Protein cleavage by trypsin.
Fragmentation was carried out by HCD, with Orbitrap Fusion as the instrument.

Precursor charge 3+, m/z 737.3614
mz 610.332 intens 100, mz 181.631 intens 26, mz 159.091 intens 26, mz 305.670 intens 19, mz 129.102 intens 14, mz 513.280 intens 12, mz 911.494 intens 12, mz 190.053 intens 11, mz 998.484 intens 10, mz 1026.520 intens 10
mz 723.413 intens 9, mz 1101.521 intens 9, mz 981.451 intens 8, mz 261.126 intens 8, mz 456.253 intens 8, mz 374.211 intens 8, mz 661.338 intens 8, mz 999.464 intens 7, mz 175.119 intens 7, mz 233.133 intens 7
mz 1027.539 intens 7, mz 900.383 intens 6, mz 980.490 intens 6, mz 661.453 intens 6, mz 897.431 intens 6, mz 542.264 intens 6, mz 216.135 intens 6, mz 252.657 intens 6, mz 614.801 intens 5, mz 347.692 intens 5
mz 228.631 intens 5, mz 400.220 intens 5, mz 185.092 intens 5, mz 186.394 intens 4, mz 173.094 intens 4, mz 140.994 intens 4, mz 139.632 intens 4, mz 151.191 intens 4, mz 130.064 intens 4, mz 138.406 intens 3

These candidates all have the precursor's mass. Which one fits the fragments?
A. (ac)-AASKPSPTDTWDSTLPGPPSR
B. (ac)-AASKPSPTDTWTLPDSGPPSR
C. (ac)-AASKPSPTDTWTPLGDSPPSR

The answer is (ac)-AASKPSPTDTWDSTLPGPPSR, option A. In terms of matched b and y ions, the counts are 13 for A, 9 for B and 8 for C.

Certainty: 0.99
Peak labels:
y1 175.12
y4 456.25
y4^2 228.63
y5 513.28
y6 610.33
y6^2 305.67
y7 723.41
y9 911.49
y10 1026.52
b2 185.09
b4 400.22
b9 897.43
b10 998.48
b10-NH3 981.45
internal SK 216.14
Imm-W 159.09